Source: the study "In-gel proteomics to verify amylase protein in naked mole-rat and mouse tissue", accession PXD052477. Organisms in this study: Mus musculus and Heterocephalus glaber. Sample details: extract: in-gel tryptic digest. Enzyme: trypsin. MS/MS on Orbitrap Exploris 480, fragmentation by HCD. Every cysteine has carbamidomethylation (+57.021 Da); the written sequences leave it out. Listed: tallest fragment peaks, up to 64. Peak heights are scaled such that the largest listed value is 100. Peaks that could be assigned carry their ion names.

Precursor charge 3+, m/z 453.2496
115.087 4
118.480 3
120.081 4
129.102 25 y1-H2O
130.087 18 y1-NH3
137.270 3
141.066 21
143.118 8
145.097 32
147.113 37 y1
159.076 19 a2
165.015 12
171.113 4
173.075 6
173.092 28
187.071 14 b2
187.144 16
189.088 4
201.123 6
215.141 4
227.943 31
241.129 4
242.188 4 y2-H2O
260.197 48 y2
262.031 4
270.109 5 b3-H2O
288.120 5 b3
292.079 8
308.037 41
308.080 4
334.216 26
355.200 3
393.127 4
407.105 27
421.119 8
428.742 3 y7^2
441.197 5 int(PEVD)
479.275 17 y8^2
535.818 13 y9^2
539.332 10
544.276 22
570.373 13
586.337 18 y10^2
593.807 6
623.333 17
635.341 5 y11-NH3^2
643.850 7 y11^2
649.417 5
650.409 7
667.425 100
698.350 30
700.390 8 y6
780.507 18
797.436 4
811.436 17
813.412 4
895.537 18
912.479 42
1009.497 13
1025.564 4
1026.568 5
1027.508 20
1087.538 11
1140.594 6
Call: ADTLTRPEVDLK
Confidence in the match: 0.99
Mods: none
Elemental formula: C58H100N16O21
Theoretical neutral mass: 1356.7249 Da
Error: +1.5 ppm
Matched intensity: 27%
Bonds covered: 8 of 11
Observed mass: 1356.727 Da
Order not fixed by the main ion series: P7-D10